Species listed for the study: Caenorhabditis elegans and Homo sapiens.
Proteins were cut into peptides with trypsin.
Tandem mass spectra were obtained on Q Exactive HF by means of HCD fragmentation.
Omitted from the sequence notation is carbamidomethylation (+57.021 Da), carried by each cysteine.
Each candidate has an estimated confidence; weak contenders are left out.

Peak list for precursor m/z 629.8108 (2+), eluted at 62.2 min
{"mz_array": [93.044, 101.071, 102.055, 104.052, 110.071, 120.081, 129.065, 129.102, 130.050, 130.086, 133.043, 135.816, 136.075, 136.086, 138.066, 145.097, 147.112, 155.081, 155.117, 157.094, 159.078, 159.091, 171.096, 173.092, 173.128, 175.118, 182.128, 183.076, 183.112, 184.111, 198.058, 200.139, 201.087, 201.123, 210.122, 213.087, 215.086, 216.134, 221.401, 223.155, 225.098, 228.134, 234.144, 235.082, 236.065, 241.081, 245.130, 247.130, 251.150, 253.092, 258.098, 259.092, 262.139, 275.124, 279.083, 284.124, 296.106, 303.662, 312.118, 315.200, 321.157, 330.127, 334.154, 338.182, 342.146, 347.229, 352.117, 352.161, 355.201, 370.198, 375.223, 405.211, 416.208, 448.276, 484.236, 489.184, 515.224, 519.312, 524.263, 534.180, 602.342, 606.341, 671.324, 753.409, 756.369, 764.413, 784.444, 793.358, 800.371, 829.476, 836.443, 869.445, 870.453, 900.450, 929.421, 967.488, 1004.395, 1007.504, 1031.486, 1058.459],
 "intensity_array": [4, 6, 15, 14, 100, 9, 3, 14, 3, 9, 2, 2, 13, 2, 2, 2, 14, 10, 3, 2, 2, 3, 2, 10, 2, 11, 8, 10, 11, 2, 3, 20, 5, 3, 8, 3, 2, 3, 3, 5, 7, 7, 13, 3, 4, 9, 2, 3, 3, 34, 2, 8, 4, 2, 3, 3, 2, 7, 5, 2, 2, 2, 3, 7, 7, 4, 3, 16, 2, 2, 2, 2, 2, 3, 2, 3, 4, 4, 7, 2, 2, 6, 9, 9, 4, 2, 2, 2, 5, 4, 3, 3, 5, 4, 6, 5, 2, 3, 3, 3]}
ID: QVMM[Oxidation]FSATLSK
Probability correct: 0.99
Modified residues: oxidation on M4; Molecular formula: C54H91N13O17S2; Mass error: -2.1 ppm; Cleavages seen: 9 of 10; Taxon: Homo sapiens; Residues whose order the peaks leave open: Q1-V2
Peak annotations:
* 200.139 = a2
* 129.102 = y1-H2O
* 104.052 = immonium M
* 147.112 = y1
* 234.144 = y2
* 130.086 = y1-NH3
* 120.081 = immonium F
* 753.409 = y7
* 210.122 = b2-H2O
* 228.134 = b2
* 342.146 = b3-NH3
* 101.071 = a1
* 606.341 = y6
* 967.488 = y9-CH4SO
* 347.229 = y3
* 900.450 = y8
* 519.312 = y5
* 1031.486 = y9
* 448.276 = y4
* 216.134 = y2-H2O
* 489.184 = b4-NH3
* 251.150 = y5-H2O++
Probable co-eluting peptide: EAEEEFWYR (2+, m/z 629.77): y1 175.118, b2 201.087, b3 330.127, y2 338.182, y3 524.263, y4 671.324, y5 800.371, y7 1058.459